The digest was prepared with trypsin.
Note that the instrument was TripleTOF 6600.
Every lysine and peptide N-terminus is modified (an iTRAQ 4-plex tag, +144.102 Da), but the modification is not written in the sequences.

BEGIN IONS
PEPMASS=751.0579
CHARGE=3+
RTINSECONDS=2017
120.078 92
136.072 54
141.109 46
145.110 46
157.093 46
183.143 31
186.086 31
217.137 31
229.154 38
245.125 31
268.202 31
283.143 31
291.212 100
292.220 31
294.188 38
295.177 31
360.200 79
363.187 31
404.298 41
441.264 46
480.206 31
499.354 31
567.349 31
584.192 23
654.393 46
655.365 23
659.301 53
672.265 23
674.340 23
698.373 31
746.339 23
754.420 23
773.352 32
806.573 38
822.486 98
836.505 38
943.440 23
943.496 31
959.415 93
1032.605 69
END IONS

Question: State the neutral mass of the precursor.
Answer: From (m/z − 1.00728) × 3 we get 2250.152 Da.

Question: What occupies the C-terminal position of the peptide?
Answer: K, that is, lysine.

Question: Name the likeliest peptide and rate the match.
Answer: GSAPSDNADLFPLPASYLK
Est. probability: 0.90
Not ruled out: none close

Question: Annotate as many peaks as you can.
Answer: imm(F) at 120.078; whole tag at 145.110; NA internal at 186.086; FP-28 internal at 217.137; FP internal at 245.125; y1 at 291.212; y1 isotope at 292.220; b3 at 360.200; y2 at 404.298; y3 at 567.349; y4 at 654.393; b6 at 659.301; b7 at 773.352; y6 at 822.486; b9 at 959.415; y8 at 1032.605

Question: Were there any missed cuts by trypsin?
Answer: There are none.